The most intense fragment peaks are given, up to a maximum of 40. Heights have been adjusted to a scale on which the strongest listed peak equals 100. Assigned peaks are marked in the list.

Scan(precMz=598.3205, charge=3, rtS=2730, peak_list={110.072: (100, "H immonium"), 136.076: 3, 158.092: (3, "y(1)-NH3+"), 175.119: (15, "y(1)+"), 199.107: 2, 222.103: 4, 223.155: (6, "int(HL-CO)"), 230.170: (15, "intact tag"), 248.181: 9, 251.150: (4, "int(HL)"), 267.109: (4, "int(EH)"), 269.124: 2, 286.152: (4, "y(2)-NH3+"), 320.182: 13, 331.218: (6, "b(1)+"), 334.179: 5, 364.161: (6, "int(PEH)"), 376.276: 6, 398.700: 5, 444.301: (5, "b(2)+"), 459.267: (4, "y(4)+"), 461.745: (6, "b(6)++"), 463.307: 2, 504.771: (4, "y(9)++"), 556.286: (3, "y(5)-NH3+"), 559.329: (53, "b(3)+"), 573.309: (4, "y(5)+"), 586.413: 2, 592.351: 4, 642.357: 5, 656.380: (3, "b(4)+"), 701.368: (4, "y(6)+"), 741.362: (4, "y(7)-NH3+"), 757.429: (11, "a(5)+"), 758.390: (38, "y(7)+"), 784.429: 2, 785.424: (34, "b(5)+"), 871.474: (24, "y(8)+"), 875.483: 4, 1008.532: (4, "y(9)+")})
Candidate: (tmt)-TLDPEHLGQNGVQR (0.99)
Formula: C73[13C]4H126N23[15N]O25 | Theoretical neutral mass: 1791.9430 Da | Error: -1.9 ppm | Backbone bonds with an ion: 11 of 13 | Protein match: Complement C3 (C3, A0A9L0RG95) | Protein positions: 1019-1032

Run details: Derived from Equus caballus. The digest was prepared with trypsin. The instrument was Q Exactive HF.